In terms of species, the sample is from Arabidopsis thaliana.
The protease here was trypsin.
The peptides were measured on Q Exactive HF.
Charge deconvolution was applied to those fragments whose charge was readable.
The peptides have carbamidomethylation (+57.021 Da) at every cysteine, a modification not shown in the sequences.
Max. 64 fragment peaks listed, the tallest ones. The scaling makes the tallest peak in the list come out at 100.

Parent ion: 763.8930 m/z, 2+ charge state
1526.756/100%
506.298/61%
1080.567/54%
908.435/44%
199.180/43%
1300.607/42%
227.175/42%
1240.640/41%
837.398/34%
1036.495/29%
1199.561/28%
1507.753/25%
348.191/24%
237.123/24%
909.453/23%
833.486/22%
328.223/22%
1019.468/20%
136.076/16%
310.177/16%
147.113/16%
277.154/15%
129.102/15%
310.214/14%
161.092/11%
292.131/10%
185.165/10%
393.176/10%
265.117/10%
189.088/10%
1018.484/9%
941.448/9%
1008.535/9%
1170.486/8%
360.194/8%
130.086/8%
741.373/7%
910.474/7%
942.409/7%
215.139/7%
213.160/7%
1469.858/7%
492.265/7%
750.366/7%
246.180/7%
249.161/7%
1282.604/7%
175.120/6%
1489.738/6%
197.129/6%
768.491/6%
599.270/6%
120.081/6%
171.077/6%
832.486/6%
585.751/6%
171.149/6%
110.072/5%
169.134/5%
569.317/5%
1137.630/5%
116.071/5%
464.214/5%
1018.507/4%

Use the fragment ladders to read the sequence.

The precursor's neutral mass is 1525.771 Da, given m/z 763.8930 and charge 2+.

y series, reading in from the C-terminus, initial value water plus a proton (19.018):
y1 147.113: +128.095 = K
y2 310.177: +163.064 = Y
y4 506.298: +196.121 = a gap consistent with P + V
y6 750.366: +244.068 = a gap consistent with D + E
y7 837.398: +87.032 = S
y8 908.435: +71.037 = A
y9 1036.495: +128.060 = Q
y10 1199.561: +163.066 = Y
y11 1300.607: +101.046 = T
Delta (MH+ - last y): 226.17 = a mass that would fit L/I + L/I

b ions in order from the N-terminus, measured from a proton (1.007):
b2 227.175: +226.168 = a mass that would fit L/I + L/I
b3 328.223: +101.048 = T

These singly charged ions give only part of the sequence: (226.168 Da)TYQAS(244.068 Da)(196.121 Da)YK.

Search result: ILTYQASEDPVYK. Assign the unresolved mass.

226.168 = IL (calculated 226.168)
244.068 = ED (calculated 244.070)
196.121 = PV (calculated 196.121)
The peptide's calculated mass is 1525.766 Da.

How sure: 0.99
Fragment assignments: y4 at 506.298; y8 at 908.435; a2 at 199.180; y11 at 1300.607; b2 at 227.175; y7 at 837.398; y9 at 1036.495; y10 at 1199.561; internal-TY-CO at 237.123; b3 at 328.223; y9-NH3 at 1019.468; imm(Y) at 136.076; y2 at 310.177; y1 at 147.113; y1-H2O at 129.102; b3-H2O at 310.214; internal-YQ at 292.131; internal-TYQ at 393.176; internal-TY at 265.117; y9-H2O at 1018.484; internal-PVY at 360.194; y1-NH3 at 130.086; internal-LT at 215.139; y6 at 750.366; y11-H2O at 1282.604; internal-PV at 197.129; internal-PV-CO at 169.134; internal-TYQA at 464.214